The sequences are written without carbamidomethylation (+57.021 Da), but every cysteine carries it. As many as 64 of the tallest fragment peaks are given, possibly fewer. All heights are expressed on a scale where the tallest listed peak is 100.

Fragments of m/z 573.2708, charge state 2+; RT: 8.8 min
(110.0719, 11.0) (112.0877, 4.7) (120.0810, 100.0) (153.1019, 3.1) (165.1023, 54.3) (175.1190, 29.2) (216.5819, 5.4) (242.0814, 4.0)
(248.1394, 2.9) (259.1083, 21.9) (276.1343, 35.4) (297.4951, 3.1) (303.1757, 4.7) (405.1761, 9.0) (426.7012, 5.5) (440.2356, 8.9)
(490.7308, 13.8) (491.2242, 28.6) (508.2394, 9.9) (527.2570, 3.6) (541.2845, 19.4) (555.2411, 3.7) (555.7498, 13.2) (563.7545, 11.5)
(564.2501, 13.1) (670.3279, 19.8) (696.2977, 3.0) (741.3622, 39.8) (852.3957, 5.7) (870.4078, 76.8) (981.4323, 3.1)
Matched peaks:
120.0810	imm F
870.4078	y7
741.3622	y6
276.1343	b2
175.1190	y1
491.2242	y8-NH3(2+)
259.1083	b2-NH3
670.3279	y5
541.2845	y4
490.7308	y8-H2O(2+)
110.0719	imm H
405.1761	b3
440.2356	y3
852.3957	y7-H2O
426.7012	y7-H2O(2+)
303.1757	y2
112.0877	imm R-NH3
981.4323	y8-NH3
248.1394	a2
Candidates:
* FQEAETHQR [0.99]
Formula: C48H72N16O17; Calculated monoisotopic mass: 1144.5261 Da; Precursor error: +0.8 ppm; Intensity explained: 77%; Backbone bonds with an ion: 7 of 8; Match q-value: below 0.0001; Protein match: Uncharacterized protein (FRAAL5636, Q0RE43); Residues: 1186-1194; Organism: Frankia alni; Precursor neutral mass: 1144.527 Da; Stretches of unproven order: F1-Q2

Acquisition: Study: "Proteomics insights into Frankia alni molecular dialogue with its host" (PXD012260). Source species: Frankia alni ACN14a. Proteomic profiling of the nitrogen-fixing actinobacterium Frankia alni ACN14a to define proteins involved in its molecular dialogue with its actinorhizal plant host. Experimental condition: strain: ACN14a. The digesting enzyme was trypsin. Instrument for these spectra: Q Exactive.